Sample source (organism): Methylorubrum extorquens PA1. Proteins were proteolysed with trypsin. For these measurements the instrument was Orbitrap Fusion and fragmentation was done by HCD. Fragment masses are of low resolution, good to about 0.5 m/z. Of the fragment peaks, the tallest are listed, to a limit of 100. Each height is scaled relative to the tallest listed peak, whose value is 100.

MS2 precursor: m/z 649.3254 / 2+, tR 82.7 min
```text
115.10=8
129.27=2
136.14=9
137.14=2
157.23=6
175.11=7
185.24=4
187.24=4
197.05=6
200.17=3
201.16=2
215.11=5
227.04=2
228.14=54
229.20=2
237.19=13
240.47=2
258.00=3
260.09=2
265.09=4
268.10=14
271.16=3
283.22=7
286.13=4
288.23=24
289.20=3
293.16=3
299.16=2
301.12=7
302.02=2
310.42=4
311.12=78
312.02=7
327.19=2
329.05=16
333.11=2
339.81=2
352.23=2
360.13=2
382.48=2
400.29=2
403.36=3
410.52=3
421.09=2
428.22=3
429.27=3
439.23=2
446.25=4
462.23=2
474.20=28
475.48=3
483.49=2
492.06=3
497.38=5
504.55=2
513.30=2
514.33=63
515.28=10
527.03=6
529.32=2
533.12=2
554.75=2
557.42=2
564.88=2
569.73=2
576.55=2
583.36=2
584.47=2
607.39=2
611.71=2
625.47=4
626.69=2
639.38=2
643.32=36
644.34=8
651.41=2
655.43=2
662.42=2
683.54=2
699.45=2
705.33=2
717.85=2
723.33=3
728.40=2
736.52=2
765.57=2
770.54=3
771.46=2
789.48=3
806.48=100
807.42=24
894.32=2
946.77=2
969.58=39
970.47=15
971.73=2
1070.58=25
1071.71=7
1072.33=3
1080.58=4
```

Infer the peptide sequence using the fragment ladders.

For the precursor at m/z 649.3254 in charge state 2+, the neutral mass is 1296.636 Da.

y series, read from the C-terminus, beginning at water plus a proton (19.018):
y1 175.11: +156.09 = R
y2 288.23: +113.12 = L/I
y4 514.33: +226.10 = maybe E + P, or L/I + L/I; order not shown
y5 643.32: +128.99 = E
y6 806.48: +163.16 = Y
y7 969.58: +163.10 = Y
y8 1070.58: +101.00 = T
Whole peptide (MH+) minus the last y ion: 227.06 = maybe A + R, or K/Q + V, or L/I + N; order not shown

From a start of one proton (1.007), the b ions read from the N-terminal end:
b(n) 115.10: +114.09 = tentatively N, or G + G
b(n) 228.14: +113.04 = L/I
b(n) 329.05: +100.91 = T

The steps fix {114.09}LTYYE{226.10}LR, where a mass stands for residues that they leave open. Each L may be isoleucine.

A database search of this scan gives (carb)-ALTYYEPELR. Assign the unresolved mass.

- (carb)-A: calculated 114.043, observed 114.09
- PE: calculated 226.095, observed 226.10
Whole peptide: calculated 1296.635 Da, measured 1296.636.

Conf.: fairly high, 90%
Explained peaks:
b1: 115.10
immonium Y: 136.14
y1-H2O: 157.23
y1: 175.11
a2: 200.17
b2: 228.14
y2-NH3: 271.16
y2: 288.23
a3: 301.12
b3-H2O: 311.12
b3: 329.05
b4-H2O: 474.20
y4-NH3: 497.38
y4: 514.33
y4 M+1: 515.28
y5: 643.32
y5 M+1: 644.34
y6-NH3: 789.48
y6: 806.48
y6 M+1: 807.42
y7: 969.58
y7 M+1: 970.47
y8: 1070.58
y8 M+1: 1071.71